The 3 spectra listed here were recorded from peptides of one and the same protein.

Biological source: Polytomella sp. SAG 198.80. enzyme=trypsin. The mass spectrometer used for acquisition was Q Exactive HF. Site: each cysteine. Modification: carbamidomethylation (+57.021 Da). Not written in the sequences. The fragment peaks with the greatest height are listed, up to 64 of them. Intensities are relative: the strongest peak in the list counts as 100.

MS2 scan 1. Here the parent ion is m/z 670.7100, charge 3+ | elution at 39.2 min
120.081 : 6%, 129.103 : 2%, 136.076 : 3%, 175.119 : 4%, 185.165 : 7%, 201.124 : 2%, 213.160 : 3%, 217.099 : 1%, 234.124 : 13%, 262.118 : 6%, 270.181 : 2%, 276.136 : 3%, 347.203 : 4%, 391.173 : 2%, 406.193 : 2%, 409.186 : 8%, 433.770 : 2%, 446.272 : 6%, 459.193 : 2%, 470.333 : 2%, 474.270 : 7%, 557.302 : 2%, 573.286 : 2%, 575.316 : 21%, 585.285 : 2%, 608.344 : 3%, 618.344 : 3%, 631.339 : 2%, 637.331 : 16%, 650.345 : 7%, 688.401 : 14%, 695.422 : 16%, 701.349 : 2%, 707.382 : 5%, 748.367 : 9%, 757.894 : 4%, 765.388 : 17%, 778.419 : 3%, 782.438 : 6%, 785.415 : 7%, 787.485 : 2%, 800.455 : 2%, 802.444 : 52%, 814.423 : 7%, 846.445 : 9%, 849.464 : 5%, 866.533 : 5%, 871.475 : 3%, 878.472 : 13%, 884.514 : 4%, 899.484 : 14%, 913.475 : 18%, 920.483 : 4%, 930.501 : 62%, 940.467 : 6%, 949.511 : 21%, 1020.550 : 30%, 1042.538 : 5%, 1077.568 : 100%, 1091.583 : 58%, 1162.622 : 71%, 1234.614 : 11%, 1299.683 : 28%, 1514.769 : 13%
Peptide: VLGLINTHAAAALQYGIER
Conf.: almost certain
Peak annotations: y1 (175.12); y4 (474.27); y5 (637.33); y6 (765.39); y7 (878.47); y8 (949.51); y9 (1020.55); y10 (1091.58); y11 (1162.62); y12 (1299.68); y12++ (650.35); y14 (1514.77); y14++ (757.89); y17++ (899.48); b2 (213.16); b3 (270.18); y6-NH3 (748.37); a2 (185.17); Imm-Y (136.08)
Further peaks fit a co-eluting peptide: NFFQNIEVATR/2 at m/z 669.84, with b2 (262.12); y3 (347.20); b3 (409.19); y4 (446.27); y5 (575.32); y6 (688.40); y7 (802.44); y8 (930.50); y9 (1077.57)

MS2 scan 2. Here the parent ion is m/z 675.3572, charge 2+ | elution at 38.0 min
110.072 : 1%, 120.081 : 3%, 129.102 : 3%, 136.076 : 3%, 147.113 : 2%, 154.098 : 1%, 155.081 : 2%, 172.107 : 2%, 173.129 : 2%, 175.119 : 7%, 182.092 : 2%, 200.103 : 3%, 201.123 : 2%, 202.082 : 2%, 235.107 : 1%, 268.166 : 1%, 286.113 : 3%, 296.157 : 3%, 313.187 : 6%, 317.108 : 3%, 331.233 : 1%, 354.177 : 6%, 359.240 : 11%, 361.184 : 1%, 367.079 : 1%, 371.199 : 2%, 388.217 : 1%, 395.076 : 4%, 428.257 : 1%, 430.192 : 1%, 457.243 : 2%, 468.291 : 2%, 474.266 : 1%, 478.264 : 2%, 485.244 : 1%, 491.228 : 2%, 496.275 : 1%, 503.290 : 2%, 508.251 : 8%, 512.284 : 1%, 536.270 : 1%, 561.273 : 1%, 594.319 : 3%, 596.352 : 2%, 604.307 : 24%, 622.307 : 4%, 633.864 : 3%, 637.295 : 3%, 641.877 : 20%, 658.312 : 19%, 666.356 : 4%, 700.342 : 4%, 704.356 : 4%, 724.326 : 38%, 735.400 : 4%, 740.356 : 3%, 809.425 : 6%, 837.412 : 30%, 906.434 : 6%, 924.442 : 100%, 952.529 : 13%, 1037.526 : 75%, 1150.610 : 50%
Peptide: QALLSISEFGER
Conf.: almost certain
Peak annotations: y1 (175.12); y3 (361.18); y4 (508.25); y5 (637.30); y6 (724.33); y7 (837.41); y8 (924.44); y9 (1037.53); y10 (1150.61); b2 (200.10); b3 (313.19); y4-NH3 (491.23); y8-H2O (906.43); b2-H2O (182.09); b3-NH3 (296.16); b5-NH3 (496.28); a2 (172.11); precursor-H2O++ (666.36); int. LS-CO (173.13); int. LS (201.12); Imm-F (120.08)

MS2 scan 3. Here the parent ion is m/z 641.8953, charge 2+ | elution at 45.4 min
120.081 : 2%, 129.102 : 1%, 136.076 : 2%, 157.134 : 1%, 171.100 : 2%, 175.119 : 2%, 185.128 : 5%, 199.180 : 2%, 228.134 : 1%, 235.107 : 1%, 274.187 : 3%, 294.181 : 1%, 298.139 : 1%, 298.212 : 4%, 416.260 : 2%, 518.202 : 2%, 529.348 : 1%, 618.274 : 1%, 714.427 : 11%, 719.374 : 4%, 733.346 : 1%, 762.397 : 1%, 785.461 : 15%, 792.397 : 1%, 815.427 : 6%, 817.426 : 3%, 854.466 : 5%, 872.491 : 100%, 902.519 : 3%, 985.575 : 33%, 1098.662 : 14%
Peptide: LALISAANLAGLR
Conf.: almost certain
Peak annotations: y1 (175.12); y4 (416.26); y5 (529.35); y7 (714.43); y8 (785.46); y9 (872.49); y10 (985.58); y11 (1098.66); b2 (185.13); b3 (298.21); a2 (157.13); int. NL (228.13)

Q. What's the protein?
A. Uncharacterized protein (PPAR00522_LOCUS10705, A0A7S0YJX5, Polytomella parva).

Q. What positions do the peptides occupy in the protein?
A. LALISAANLAGLR (67-79), VLGLINTHAAAALQYGIER (80-98), QALLSISEFGER (732-743).

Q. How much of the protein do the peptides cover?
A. 44/794 residues (6%).